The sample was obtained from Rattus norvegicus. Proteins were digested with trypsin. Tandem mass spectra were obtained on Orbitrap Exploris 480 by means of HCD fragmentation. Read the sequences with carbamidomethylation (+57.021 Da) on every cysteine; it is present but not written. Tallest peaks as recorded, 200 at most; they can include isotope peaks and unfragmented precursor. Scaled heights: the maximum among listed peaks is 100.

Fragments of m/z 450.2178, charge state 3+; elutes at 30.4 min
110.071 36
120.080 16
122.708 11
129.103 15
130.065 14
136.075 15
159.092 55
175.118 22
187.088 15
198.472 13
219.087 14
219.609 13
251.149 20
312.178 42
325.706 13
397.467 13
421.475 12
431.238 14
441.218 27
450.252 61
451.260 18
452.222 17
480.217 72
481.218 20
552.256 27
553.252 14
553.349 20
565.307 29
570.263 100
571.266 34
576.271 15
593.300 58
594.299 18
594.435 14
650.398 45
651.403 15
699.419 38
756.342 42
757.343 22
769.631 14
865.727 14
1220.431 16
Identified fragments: 175.118 -> y1, 312.178 -> y2, 441.218 -> y3, 570.263 -> y4, 756.342 -> y5, 251.149 -> b2, 480.217 -> b4, 593.300 -> b5, 552.256 -> y4-H2O, 576.271 -> b5-NH3, 452.222 -> a4, 565.307 -> a5, 110.071 -> imm H, 159.092 -> imm W, 481.218 -> b4+i, 571.266 -> y4+i, 594.299 -> b5+i, 757.343 -> y5+i
Hits:
#1 HLDNLWEEHR 99%
Modified residues: none
Theoretical neutral mass: 1347.6320 Da
Precursor mass error: -0.3 ppm
Explained intensity: 60%
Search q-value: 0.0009
Order not shown by the fragments: H1-L2, D3-N4